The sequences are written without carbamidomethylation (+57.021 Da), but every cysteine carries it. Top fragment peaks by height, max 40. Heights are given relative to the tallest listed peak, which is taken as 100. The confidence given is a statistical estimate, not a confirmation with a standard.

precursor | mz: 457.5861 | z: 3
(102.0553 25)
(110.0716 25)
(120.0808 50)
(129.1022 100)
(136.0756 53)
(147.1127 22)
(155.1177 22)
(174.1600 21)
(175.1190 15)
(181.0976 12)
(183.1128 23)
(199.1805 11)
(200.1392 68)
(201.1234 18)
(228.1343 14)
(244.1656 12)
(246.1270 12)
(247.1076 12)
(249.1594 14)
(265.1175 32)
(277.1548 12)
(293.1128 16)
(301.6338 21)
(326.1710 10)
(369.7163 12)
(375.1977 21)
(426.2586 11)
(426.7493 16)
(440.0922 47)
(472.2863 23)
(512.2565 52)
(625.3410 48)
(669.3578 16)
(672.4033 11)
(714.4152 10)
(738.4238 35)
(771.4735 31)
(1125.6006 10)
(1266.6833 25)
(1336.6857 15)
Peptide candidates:
- NLEYLLLHNNK, 0.99
Calculated mass: 1369.7354 Da
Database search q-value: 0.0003
Observed mass: 1369.736 Da
What each peak is: 147.1127 -> y1, 375.1977 -> y3, 512.2565 -> y4, 625.3410 -> y5, 738.4238 -> y6, 369.7163 -> y6(2+), 426.2586 -> y7(2+), 228.1343 -> b2, 129.1022 -> y1-H2O, 1125.6006 -> y9-H2O, 200.1392 -> a2, 102.0553 -> imm E, 110.0716 -> imm H, 136.0756 -> imm Y

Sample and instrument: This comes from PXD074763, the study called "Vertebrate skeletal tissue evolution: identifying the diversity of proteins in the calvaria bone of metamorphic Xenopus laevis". This sample is of Xenopus laevis origin. Sample conditions: material: calvaria bone (frontoparietal); time: stage NF60 (metamorphic tadpole). The digest was prepared with trypsin. The instrument in this experiment was Q Exactive HF-X. The software merged each recognised isotope cluster into one peak at charge 1.